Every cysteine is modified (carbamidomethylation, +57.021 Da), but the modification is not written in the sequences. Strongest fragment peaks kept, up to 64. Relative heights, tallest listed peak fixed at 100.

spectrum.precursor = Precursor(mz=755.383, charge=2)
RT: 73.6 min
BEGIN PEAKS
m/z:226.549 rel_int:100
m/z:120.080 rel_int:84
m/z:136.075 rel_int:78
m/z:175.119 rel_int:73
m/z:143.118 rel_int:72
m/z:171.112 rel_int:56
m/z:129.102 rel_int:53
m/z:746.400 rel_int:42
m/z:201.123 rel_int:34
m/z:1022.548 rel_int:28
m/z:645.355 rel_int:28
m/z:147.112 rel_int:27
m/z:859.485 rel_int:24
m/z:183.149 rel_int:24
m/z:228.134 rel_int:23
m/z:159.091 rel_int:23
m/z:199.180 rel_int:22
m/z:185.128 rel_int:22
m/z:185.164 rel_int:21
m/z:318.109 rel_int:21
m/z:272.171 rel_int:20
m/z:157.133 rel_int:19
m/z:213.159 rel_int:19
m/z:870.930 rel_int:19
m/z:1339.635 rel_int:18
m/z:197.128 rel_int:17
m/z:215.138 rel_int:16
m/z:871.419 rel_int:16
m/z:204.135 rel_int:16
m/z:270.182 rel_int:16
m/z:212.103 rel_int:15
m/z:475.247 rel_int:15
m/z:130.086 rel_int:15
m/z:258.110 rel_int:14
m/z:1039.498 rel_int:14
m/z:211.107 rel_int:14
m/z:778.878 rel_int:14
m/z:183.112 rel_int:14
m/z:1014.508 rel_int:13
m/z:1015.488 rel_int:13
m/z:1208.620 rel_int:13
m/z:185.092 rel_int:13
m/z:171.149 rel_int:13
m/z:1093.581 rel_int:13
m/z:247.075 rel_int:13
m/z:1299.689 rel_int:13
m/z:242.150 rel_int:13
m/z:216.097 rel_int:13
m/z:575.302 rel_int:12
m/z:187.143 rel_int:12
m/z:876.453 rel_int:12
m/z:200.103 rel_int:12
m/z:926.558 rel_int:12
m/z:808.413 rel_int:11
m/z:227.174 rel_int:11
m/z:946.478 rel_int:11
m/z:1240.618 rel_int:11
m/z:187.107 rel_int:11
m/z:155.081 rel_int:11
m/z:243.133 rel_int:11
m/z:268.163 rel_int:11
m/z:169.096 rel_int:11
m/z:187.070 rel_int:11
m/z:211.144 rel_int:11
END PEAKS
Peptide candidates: {"AVMDAYLTGLEQAK": 0.99}
Theoretical neutral mass: 1508.7545 Da; Share of listed intensity explained: 37%; Observed mass: 1508.751 Da
Ions assigned:
129.102  y1-H2O
130.086  y1-NH3
136.075  Imm-Y
143.118  a2
147.112  y1
171.112  b2
201.123  y2-NH3
318.109  internal-MDA
475.247  y4
645.355  y6
746.400  y7
859.485  y8
1022.548  y9
1093.581  y10
1208.620  y11
1339.635  y12

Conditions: Sample conditions: material: tomb wall material. Digestion was done with trypsin. MS/MS acquired on Orbitrap Exploris 480.